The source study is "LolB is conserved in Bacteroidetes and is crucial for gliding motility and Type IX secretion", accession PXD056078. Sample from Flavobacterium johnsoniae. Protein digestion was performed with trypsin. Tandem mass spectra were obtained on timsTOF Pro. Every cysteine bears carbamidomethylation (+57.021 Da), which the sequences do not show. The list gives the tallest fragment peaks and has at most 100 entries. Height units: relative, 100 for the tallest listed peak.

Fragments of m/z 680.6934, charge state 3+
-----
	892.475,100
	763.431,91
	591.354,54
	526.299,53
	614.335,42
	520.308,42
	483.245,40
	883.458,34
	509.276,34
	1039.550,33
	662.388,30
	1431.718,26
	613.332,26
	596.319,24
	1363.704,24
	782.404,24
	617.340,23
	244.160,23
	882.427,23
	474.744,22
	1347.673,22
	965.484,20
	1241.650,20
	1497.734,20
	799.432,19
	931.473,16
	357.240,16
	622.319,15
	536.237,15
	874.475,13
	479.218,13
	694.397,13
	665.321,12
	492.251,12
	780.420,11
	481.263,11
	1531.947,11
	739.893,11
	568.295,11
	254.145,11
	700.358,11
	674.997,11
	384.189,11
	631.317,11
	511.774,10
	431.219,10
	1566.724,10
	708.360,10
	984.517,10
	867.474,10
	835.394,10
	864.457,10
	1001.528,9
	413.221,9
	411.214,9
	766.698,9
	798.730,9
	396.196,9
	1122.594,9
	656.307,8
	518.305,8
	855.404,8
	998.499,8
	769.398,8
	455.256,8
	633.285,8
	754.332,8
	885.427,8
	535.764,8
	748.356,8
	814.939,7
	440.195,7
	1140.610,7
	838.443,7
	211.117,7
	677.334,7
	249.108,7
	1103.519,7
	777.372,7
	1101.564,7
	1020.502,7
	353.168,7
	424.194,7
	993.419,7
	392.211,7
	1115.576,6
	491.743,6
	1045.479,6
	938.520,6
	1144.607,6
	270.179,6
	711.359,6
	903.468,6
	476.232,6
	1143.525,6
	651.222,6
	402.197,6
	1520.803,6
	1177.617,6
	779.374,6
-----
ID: ANINLSSVTTFETAAYLPK
Confidence: 99%
Modified residues: none; Molecular formula: C92H146N22O30; Mass error: +0.4 ppm; Bond coverage: 12 of 18; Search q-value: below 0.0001; Order not shown by the fragments: A1-N4, Y16-K19
Labelled peaks: 520.308 -> y(4), 591.354 -> y(5), 662.388 -> y(6), 763.431 -> y(7), 892.475 -> y(8), 1039.550 -> y(9), 1140.610 -> y(10), 1241.650 -> y(11), 413.221 -> b(4), 526.299 -> b(5), 613.332 -> b(6), 700.358 -> b(7), 799.432 -> b(8), 1001.528 -> b(10), 874.475 -> y(8)-H2O, 1122.594 -> y(10)-H2O, 1497.734 -> y(14)-NH3, 509.276 -> b(5)-NH3, 782.404 -> b(8)-NH3, 883.458 -> b(9)-NH3, 984.517 -> b(10)-NH3, 1431.718 -> b(14)-H2O, 402.197 -> internal NLSS, 479.218 -> internal TTFE